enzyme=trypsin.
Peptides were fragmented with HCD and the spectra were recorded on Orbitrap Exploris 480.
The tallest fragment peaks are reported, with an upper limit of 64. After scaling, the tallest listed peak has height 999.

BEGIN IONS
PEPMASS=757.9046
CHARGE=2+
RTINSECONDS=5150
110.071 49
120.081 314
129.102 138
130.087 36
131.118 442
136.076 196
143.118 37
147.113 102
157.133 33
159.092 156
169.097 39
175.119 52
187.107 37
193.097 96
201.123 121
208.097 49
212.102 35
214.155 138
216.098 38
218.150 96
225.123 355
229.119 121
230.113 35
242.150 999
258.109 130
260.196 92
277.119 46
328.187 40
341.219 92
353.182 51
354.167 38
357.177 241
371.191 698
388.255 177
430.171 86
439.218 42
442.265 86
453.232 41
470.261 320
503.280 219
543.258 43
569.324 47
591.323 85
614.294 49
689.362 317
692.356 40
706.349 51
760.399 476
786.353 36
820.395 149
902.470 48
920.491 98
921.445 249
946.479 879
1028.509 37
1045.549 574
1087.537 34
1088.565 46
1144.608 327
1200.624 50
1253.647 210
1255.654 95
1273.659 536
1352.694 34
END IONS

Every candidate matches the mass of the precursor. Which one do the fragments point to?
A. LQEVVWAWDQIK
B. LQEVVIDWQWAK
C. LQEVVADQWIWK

Option A.

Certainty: almost certain
Peak identities: 129.102 y1-H2O; 130.087 y1-NH3; 147.113 y1; 159.092 imm. W; 201.123 int(EV-CO); 214.155 a2; 225.123 b2-NH3; 229.119 int(EV); 230.113 int(QE-CO); 242.150 b2; 258.109 int(QE); 260.196 y2; 328.187 int(EVV); 353.182 b3-H2O; 354.167 b3-NH3; 357.177 int(QEV); 371.191 b3; 388.255 y3; 430.171 int(WDQ); 442.265 a4; 453.232 b4-NH3; 470.261 b4; 503.280 y4; 543.258 int(WDQI); 569.324 b5; 689.362 y5; 692.356 y11-H2O²⁺; 760.399 y6; 946.479 y7; 1028.509 y8-NH3; 1045.549 y8; 1144.608 y9; 1255.654 y10-H2O; 1273.659 y10
Apparently also in the isolation window: GYFVRPTVFADVTNDMTIAR, charge 3, m/z 758.38; its peaks: 175.119 y1; 706.349 y6; 820.395 y7; 921.445 y8; 1352.694 b12